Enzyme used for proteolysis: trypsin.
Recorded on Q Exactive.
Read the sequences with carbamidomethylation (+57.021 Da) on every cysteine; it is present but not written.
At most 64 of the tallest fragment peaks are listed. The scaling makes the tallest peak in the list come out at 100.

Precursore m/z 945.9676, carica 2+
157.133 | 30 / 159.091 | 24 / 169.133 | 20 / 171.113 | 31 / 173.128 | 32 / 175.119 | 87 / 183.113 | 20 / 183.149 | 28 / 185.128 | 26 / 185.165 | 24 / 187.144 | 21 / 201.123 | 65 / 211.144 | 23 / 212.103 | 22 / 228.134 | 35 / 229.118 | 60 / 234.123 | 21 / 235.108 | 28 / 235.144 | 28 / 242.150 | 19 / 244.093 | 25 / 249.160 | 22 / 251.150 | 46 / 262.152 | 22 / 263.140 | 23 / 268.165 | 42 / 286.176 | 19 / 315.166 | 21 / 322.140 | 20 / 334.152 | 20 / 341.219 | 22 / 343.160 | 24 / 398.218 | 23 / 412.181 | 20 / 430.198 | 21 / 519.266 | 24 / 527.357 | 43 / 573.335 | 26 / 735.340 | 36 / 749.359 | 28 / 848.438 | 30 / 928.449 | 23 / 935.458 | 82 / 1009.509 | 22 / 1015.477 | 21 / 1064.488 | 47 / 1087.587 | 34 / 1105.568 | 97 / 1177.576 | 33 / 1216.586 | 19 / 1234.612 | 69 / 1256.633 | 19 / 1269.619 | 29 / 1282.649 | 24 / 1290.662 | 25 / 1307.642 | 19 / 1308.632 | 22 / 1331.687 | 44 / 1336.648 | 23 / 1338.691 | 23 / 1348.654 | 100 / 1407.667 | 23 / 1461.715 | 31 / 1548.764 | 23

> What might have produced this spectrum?
VENSLNEGLSLSEAWSR, 99%

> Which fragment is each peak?
y1 at 175.119, y2 at 262.152, y4 at 519.266, y6 at 735.340, y7 at 848.438, y8 at 935.458, y10 at 1105.568, y11 at 1234.612, y12 at 1348.654, y13 at 1461.715, y14 at 1548.764, b2 at 229.118, b3 at 343.160, b4 at 430.198, y11-18 at 1216.586, b4-18 at 412.181, a2 at 201.123, a3 at 315.166, int GL at 171.113, int LN at 228.134, int EN at 244.093, Imm-W at 159.091

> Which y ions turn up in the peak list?
y1, y2, y4, y6, y7, y8, y10, y11, y12, y13 and y14.

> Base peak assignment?
m/z 1348.654, ion y12, the last 12 residues (NEGLSLSEAWSR), charge 1+.

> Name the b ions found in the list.
b2, b3 and b4.

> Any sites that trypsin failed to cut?
Missed cleavages: none.